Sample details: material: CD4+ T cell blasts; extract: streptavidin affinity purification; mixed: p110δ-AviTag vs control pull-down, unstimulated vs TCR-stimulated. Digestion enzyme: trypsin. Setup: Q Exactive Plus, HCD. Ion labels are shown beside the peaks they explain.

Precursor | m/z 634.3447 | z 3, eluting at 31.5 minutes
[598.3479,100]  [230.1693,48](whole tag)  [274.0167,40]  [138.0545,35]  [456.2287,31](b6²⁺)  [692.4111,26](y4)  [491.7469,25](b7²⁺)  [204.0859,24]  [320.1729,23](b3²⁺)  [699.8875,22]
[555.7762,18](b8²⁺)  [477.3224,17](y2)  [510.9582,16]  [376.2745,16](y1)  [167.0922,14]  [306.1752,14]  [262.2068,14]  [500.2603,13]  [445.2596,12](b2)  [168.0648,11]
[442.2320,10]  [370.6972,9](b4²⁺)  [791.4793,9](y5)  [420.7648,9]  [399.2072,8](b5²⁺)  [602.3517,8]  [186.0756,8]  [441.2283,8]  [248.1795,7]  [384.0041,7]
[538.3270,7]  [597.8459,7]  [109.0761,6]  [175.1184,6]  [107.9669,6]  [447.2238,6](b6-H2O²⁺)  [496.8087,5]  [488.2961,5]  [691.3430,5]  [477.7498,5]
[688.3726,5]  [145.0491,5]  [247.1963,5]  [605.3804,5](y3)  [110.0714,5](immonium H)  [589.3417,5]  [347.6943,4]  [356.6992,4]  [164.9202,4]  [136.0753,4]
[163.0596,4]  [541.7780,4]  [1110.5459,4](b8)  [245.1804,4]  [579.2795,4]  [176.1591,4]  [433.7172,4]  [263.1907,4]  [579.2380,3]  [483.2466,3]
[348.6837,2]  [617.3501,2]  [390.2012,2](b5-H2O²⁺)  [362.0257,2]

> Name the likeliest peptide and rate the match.
[TMT6plex]-SQH[Carbamidomethyl]TGNAQVSQTK[TMT6plex]
Est. probability: 0.90
Alternatives: -

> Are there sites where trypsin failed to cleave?
No missed cleavages.

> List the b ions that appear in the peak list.
b2, b3, b4, b5, b6, b7 and b8.

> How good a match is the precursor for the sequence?
The calculated value is m/z 634.3462, and the resulting error is -2.4 ppm.